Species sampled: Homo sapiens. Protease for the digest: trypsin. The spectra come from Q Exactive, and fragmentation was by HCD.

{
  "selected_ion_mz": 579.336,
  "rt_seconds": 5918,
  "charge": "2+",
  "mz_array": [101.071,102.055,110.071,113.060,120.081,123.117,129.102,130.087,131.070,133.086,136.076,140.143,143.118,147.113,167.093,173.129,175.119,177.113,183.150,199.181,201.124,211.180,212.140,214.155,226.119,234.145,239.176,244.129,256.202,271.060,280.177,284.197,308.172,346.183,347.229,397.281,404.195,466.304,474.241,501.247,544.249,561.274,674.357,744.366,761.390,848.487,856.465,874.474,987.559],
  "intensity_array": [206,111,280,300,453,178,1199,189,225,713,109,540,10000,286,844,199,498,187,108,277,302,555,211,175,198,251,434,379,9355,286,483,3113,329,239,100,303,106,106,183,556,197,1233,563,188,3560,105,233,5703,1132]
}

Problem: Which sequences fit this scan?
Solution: (cam)-LLISLSQGNR
Confidence in the match: 85%

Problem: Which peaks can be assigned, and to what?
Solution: 101.071: immonium Q | 143.118: a1 | 173.129: int. IS-CO | 175.119: y1 | 201.124: int. IS | 256.202: a2 | 284.197: b2 | 346.183: y3 | 397.281: b3 | 466.304: b4-H2O | 474.241: y4 | 544.249: y5-NH3 | 561.274: y5 | 674.357: y6 | 744.366: y7-NH3 | 761.390: y7 | 856.465: y8-H2O | 874.474: y8 | 987.559: y9

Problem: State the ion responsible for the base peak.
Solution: m/z 143.118 = a1; the first residue (L), charge 1+, minus CO.